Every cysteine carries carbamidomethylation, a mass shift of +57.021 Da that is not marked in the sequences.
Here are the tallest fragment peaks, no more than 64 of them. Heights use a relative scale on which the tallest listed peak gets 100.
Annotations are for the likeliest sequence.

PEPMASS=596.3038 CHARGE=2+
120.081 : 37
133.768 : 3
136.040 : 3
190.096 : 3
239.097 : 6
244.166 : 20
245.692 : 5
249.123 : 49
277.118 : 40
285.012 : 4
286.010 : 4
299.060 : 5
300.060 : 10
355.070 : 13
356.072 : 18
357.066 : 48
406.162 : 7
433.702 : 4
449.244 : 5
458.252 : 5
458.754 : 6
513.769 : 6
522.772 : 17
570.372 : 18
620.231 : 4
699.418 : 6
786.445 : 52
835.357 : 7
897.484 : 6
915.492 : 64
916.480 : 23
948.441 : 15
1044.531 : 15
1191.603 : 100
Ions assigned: 244.166 (y2); 570.372 (y5); 699.418 (y6); 786.445 (y7); 915.492 (y8); 458.252 (y8²⁺); 1044.531 (y9); 522.772 (y9²⁺); 277.118 (b2); 406.162 (b3); 835.357 (b7); 948.441 (b8); 897.484 (y8-H2O); 449.244 (y8-H2O²⁺); 513.769 (y9-H2O²⁺); 249.123 (a2); 1191.603 (prec); 120.081 (immonium F)
Proposed sequence: FEESEGRLPK
Reliability: 99%
Alternative assignments: none
Modified residues: none
Elemental formula: C52H82N14O18
Calculated mass: 1190.5932 Da
Bond coverage: 7 of 9
From protein: E1 ubiquitin-activating enzyme (LOC113501820, A0A7E5WEQ8)
Species: Trichoplusia ni
Measured neutral mass: 1190.593 Da
Order not fixed by the main ion series: G6-R7, P9-K10

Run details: Organisms in this study: Spodoptera frugiperda and Trichoplusia ni. Sample details: strain: High Five; material: cells; extract: tryptic peptides, high pH reversed-phase prefractionated; method: MaxQuant Andromeda peak list, HCD FTMS. enzyme=trypsin. Note that fragments of known charge are reported as if singly charged.